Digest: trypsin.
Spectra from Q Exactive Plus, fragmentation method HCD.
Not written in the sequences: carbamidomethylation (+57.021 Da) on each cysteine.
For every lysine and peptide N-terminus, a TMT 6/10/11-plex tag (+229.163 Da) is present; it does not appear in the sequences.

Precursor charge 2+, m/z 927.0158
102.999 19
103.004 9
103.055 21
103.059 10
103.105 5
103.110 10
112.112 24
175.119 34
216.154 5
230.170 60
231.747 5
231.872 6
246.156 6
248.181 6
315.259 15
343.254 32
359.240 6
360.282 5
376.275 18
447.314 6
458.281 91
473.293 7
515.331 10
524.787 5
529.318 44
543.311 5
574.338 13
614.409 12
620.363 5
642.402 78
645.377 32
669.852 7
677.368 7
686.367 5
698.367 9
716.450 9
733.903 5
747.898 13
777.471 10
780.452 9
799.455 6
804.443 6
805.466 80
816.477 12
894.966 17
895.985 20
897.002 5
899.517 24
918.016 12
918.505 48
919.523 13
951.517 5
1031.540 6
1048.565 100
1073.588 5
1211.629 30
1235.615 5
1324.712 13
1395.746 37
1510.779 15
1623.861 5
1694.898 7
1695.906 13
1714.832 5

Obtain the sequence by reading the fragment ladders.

Precursor record: m/z 927.0158 | charge 2+ | neutral mass 1852.017 Da.

Start at 19.018 (water plus a proton) and follow the y series from the C-terminus:
y1 175.119: +156.101 = R
y2 246.156: +71.037 = A
y3 359.240: +113.084 = L/I
y? 515.331: +156.091 = a gap that may be R, or G + V (this step gives no order)
y? 780.452: +265.121 = a gap that may be H + Q (this step gives no order)
y? 951.517: +171.065 = a gap that may be G + N (this step gives no order)
y? 1048.565: +97.048 = P
y? 1211.629: +163.064 = Y
y? 1324.712: +113.083 = L/I
y? 1510.779: +186.067 = a gap that may be W, or A + D, or E + G (this step gives no order)
Mass difference, last y ion to MH+: 342.25 = L/I with the terminal +229.16

In the b series, reading runs from the N-terminus and begins at a proton (1.007):
b1 343.254: +342.247 = L/I with the terminal +229.16
b2 458.281: +115.027 = D
b3 529.318: +71.037 = A
b4 642.402: +113.084 = L/I
b5 805.466: +163.064 = Y
b? 1073.588: +268.122 = a gap (residues unknown)

What the steps support is LDALYP[171.065][265.121][156.091]LAR; they leave the rest open. Any L could be I.

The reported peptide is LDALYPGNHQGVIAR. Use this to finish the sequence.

GN accounts for the 171.065 gap (calc. 171.064).
HQ accounts for the 265.121 gap (calc. 265.117).
GV accounts for the 156.091 gap (calc. 156.090).
Calculated mass 1852.016 Da; observed 1852.017 Da.

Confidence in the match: 99%
Peak assignments:
mz,ion
175.119,y1
230.170,intact tag
246.156,y2
315.259,a1
343.254,b1
359.240,y3
458.281,b2
515.331,y5
524.787,y10^2
529.318,b3
614.409,a4
642.402,b4
669.852,b10^2
698.367,b11^2
747.898,b12^2
777.471,a5
780.452,y7
804.443,b13^2
805.466,b5
918.016,precursor-H2O^2
918.505,precursor-NH3^2
951.517,y9
1031.540,y10-NH3
1048.565,y10
1073.588,b8
1211.629,y11
1324.712,y12
1510.779,y14